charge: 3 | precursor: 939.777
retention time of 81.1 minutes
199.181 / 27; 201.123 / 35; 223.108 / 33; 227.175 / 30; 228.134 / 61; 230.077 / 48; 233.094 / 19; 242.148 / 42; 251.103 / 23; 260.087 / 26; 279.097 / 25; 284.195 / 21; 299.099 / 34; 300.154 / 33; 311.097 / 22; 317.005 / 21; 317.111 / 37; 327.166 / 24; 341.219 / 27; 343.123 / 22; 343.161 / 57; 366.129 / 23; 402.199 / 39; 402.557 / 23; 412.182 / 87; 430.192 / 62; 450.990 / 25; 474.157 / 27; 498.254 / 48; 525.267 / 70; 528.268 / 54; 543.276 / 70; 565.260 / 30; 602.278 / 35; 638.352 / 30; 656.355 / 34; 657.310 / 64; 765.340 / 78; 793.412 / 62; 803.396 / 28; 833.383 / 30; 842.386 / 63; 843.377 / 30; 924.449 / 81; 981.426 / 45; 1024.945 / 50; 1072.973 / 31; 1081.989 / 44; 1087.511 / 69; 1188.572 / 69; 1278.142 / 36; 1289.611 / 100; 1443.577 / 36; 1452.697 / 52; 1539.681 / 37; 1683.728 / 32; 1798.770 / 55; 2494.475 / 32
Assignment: LSDGGLLLSYDGSSYTTYMK[+8.0142]EEVDR[+10.0083]
Probability: 99%
Molecular formula: C109[13C]12H187N23[15N]6O45S
Calculated monoisotopic mass: 2816.3181 Da
Cleavages seen: 17 of 24
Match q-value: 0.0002
From protein: Acetyl-CoA carboxylase 1 (ACACA, Q13085)
Observed mass: 2816.309 Da
Peak assignments:
  199.18 int LL-CO
  201.12 b2
  223.11 int SY-CO
  227.18 int LL
  228.13 int GGL
  230.08 int DGG
  233.09 int SY-H2O
  251.10 int SY
  260.09 int SDG
  279.10 int YD
  284.20 int GLL
  300.15 y2
  317.11 int SDGG
  341.22 int GGLL
  343.16 int DGGL
  366.13 int SYD
  402.20 a5
  412.18 b5-H2O
  430.19 b5
  525.27 b6-H2O
  528.27 y4
  543.28 b6
  638.35 b7-H2O
  656.36 b7
  657.31 y5
  793.41 y6
  833.38 y14-H2O^2
  842.39 y14^2
  924.45 y7
  981.43 y16^2
  1024.95 y17^2
  1072.97 y18-NH3^2
  1087.51 y8
  1188.57 y9
  1289.61 y10
  1452.70 y11
  1798.77 y15

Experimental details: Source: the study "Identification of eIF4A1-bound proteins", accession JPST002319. The sample was obtained from Homo sapiens. Enzymatic digestion was performed using trypsin. Instrument = Q Exactive.